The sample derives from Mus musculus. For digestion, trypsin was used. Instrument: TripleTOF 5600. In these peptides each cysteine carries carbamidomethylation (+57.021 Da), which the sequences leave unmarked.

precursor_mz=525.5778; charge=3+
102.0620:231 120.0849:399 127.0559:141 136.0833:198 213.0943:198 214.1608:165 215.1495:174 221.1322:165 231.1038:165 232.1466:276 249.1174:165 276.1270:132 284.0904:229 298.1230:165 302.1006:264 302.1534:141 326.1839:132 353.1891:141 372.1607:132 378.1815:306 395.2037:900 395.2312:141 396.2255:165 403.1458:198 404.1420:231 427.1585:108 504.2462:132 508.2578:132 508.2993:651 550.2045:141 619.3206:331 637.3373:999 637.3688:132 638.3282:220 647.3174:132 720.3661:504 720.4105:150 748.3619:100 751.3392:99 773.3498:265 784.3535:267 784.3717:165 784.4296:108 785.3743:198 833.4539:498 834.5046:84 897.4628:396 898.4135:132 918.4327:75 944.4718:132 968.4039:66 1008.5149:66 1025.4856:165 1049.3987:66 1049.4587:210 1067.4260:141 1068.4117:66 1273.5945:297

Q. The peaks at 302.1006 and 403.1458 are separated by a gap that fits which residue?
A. The spacing comes out at 101.0452. That corresponds to threonine (T), residue mass 101.0477.

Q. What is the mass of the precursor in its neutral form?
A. Computed: 1573.712 Da. Method: (m/z − 1.00728) × 3.

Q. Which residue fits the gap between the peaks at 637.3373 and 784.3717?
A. The observed gap, 147.0344, agrees with the residue mass of methionine (M) with oxidation, 147.0354.

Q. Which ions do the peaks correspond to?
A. 284.0904 b3-H2O, 302.1006 b3, 378.1815 y3-NH3, 395.2037 y3, 403.1458 b4, 504.2462 y8-H2O^2, 550.2045 b5, 619.3206 y5-H2O, 637.3373 y5, 720.3661 y6-CH4SO, 773.3498 b7-H2O, 784.3717 y6, 833.4539 y7-CH4SO, 897.4628 y7, 1067.4260 b9

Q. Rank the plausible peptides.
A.
1) DGETFQLM[Oxidation]ELYGR, probability 99%

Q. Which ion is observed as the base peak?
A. The ion y5 gives the peak at m/z 637.3373; it corresponds to the last 5 residues (ELYGR), charge 1+.

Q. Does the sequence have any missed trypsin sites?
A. Missed cleavages: none.